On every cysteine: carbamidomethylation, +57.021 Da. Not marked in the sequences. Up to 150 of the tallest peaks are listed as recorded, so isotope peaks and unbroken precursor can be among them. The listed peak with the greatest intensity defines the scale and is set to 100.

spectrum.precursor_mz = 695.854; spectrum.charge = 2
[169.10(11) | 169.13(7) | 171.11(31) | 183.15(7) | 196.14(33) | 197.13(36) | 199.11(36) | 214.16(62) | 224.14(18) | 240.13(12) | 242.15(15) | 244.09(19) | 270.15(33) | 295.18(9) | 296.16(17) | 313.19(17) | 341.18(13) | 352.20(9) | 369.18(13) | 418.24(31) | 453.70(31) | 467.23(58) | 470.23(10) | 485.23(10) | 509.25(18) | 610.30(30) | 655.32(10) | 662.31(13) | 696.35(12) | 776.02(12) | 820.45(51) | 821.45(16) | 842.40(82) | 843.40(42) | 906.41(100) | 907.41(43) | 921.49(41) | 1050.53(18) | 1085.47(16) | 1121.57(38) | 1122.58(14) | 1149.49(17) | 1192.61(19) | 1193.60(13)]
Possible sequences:
  TPAAETPITSSTSK [firm]
Elemental formula: C58H99N15O24
Calculated mass: 1389.6987 Da
Intensity explained: 37%
Bond coverage: 7 of 13
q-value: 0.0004
Source protein: Calcyclin-binding protein (THAPSDRAFT_bd804, B8LED0)
Measured neutral mass: 1389.693 Da
Residues the ladder does not order: T1-P2, P7-I8, S10-K14
Peaks accounted for: a2 = 171.11, b2 = 199.11, int PAA = 240.13, a3 = 242.15, b3 = 270.15, a4 = 313.19, b4 = 341.18, int PAAE = 369.18, b5 = 470.23, y5 = 509.25, y6 = 610.30, y8 = 820.45, y8 iso1 = 821.45, y9 = 921.49, y10 = 1050.53, y11 = 1121.57, y12 = 1192.61, y12 iso1 = 1193.60

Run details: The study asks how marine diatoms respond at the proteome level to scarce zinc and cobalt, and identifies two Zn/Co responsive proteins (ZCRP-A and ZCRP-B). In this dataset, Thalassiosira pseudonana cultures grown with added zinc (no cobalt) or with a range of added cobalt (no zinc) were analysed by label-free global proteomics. Sample details: organism: Thalassiosira pseudonana; strain: CCMP1335; material: whole cells; treatment: cobalt added (no zinc); time: log phase; medium: EDTA-buffered trace metal seawater medium. Digestion: trypsin. The mass spectrometer used for acquisition was Q Exactive.